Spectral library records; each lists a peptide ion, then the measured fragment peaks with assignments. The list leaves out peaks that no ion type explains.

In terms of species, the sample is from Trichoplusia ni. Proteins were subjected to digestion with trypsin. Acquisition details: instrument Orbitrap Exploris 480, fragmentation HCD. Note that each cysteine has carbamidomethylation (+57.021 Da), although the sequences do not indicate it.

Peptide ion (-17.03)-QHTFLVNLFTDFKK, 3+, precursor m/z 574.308
1111.624 4.6 [y9]; 1012.553 15.7 [y8]; 995.521 7.2 [y8-NH3]; 936.499 9.6 [b8];
898.509 17.1 [y7]; 823.414 38.4 [b7]; 805.408 5.8 [b7-H2O]; 795.420 6.5 [a7];
785.424 61.5 [y6]; 767.417 7.1 [y6-H2O]; 709.372 28.8 [b6]; 691.361 5.9 [b6-H2O];
681.378 5.4 [a6]; 638.355 59.9 [y5]; 620.344 4.0 [y5-H2O]; 610.302 85.8 [b5];
592.292 12.9 [b5-H2O]; 582.307 18.6 [a5]; 537.306 16.4 [y4]; 511.223 4.4 [int. FTDF];
497.217 83.2 [b4]; 479.206 29.8 [b4-H2O]; 469.222 18.1 [a4]; 422.278 27.3 [y3];
393.215 7.6 [y6²⁺]; 364.152 16.5 [int. FTD]; 362.210 5.1 [int. TFL]; 350.148 32.4 [b3];
346.141 3.6 [int. FTD-H2O]; 332.136 9.7 [b3-H2O]; 276.172 17.2 [int. FK]; 275.209 16.2 [y2];
261.162 5.6 [int. FL]; 257.199 4.9 [y2-H2O]; 249.124 8.0 [int. TF]; 249.100 20.8 [b2];
233.166 8.1 [int. FL-CO]; 228.136 6.1 [int. NL]; 221.130 9.1 [int. TF-CO]; 221.104 14.8 [a2];
217.083 8.0 [int. TD]; 214.120 7.9 [int. VN]; 200.140 13.6 [int. NL-CO]; 147.114 13.5 [y1];
130.087 9.5 [y1-NH3]; 129.103 66.8 [y1-H2O]; 120.082 100.0 [immonium F]
Probability correct: 0.99

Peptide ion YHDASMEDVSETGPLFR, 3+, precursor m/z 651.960
1117.426 15.2 [b10-H2O]; 949.345 89.9 [b8]; 906.474 100.0 [y8]; 834.312 17.5 [b7];
819.444 48.5 [y7]; 801.433 13.3 [y7-H2O]; 705.272 38.4 [b6]; 690.398 98.9 [y6];
687.264 14.3 [b6-H2O]; 589.350 97.5 [y5]; 574.230 29.3 [b5]; 556.220 22.7 [b5-H2O];
532.328 42.4 [y4]; 487.197 23.6 [b4]; 416.160 24.5 [b3]; 376.119 11.9 [int. MED];
301.132 35.8 [b2]; 217.083 15.0 [int. SE]; 187.110 17.2 [int. VS]; 175.120 25.3 [y1]
Probability correct: 0.99

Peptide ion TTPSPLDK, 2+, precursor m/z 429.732
656.366 89.6 [y6]; 638.358 7.2 [y6-H2O]; 559.312 36.9 [y5]; 541.302 6.1 [y5-H2O];
510.260 12.7 [int. PSPLD]; 472.279 94.7 [y4]; 454.268 6.0 [y4-H2O]; 413.207 3.7 [int. SPLD];
395.232 9.0 [int. PSPL]; 375.227 8.0 [y3]; 328.686 47.9 [y6²⁺]; 326.173 21.7 [int. PLD];
282.146 3.5 [b3-H2O]; 262.142 28.4 [y2]; 244.131 2.6 [y2-H2O]; 236.644 3.0 [y4²⁺];
211.145 4.6 [int. PL]; 203.104 35.8 [b2]; 185.093 20.5 [b2-H2O]; 183.151 6.8 [int. PL-CO];
175.109 87.1 [a2]; 147.114 9.4 [y1]; 130.087 100.0 [y1-NH3]; 129.103 9.7 [y1-H2O]
Probability correct: 0.99

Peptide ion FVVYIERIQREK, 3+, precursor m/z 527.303
1054.607 2.9 [y8-NH3]; 941.523 3.1 [y7-NH3]; 812.476 1.1 [y6-NH3]; 716.922 17.6 [y11²⁺];
708.409 2.1 [y11-NH3²⁺]; 673.404 1.6 [y5]; 667.387 100.0 [y10²⁺]; 658.875 13.2 [y10-NH3²⁺];
658.384 2.6 [y10-H2O²⁺]; 617.852 35.4 [y9²⁺]; 609.339 6.3 [y9-NH3²⁺]; 608.848 1.3 [y9-H2O²⁺];
536.320 7.0 [y8²⁺]; 479.777 2.6 [y7²⁺]; 415.258 3.0 [y6²⁺]; 346.215 1.6 [b3];
263.140 3.2 [int. VY]; 247.145 16.2 [b2]; 235.145 4.1 [int. VY-CO]; 219.150 48.4 [a2];
147.114 1.2 [y1]; 136.077 6.6 [immonium Y]; 129.103 2.3 [y1-H2O]; 120.082 64.2 [immonium F]
Probability correct: 0.99